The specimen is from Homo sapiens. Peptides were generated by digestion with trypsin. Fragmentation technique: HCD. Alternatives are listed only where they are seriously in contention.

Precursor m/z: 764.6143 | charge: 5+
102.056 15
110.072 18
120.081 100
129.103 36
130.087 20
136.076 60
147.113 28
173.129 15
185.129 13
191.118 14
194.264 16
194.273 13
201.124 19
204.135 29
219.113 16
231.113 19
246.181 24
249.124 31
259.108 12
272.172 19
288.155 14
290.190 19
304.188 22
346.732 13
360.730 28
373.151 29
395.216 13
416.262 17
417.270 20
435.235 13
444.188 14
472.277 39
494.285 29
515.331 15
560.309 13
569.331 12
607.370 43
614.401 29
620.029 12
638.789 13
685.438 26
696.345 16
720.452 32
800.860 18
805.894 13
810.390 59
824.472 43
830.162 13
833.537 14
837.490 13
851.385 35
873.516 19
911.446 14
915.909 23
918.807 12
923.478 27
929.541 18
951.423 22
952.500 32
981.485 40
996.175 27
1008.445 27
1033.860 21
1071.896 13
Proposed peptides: {"TRHVIILMTDGLHNMGGDPITVIDEIRDLLYIGK": "good"}
Share of listed intensity explained: 41%
Cleavages seen: 11 of 33
Source protein: Complement factor B (CFB, P00751)
Position in protein: 380-413
Taxon: Homo sapiens
Precursor neutral mass: 3818.035 Da
Order taken from the database: T1-H3, D10-D18, P19-I20, T21-I32
Assignments:
102.056 15 immonium E
110.072 18 immonium H
120.081 100 none
129.103 36 y1-H2O+
130.087 20 y1-NH3+
136.076 60 immonium Y
147.113 28 y1+
173.129 15 none
185.129 13 none
191.118 14 none
194.264 16 none
194.273 13 none
201.124 19 none
204.135 29 y2+
219.113 16 none
231.113 19 none
246.181 24 none
249.124 31 none
259.108 12 none
272.172 19 none
288.155 14 none
290.190 19 none
304.188 22 b5++
346.732 13 none
360.730 28 b6++
373.151 29 none
395.216 13 b3+
416.262 17 none
417.270 20 b7++
435.235 13 none
444.188 14 none
472.277 39 none
494.285 29 b4+
515.331 15 none
560.309 13 none
569.331 12 none
607.370 43 b5+
614.401 29 none
620.029 12 y16+++
638.789 13 none
685.438 26 none
696.345 16 none
720.452 32 b6+
800.860 18 none
805.894 13 none
810.390 59 none
824.472 43 y14++
830.162 13 none
833.537 14 b7+
837.490 13 none
851.385 35 none
873.516 19 none
911.446 14 none
915.909 23 none
918.807 12 y25+++
923.478 27 none
929.541 18 y16++
951.423 22 none
952.500 32 y26+++
981.485 40 b18++
996.175 27 y27+++
1008.445 27 none
1033.860 21 y28+++
1071.896 13 none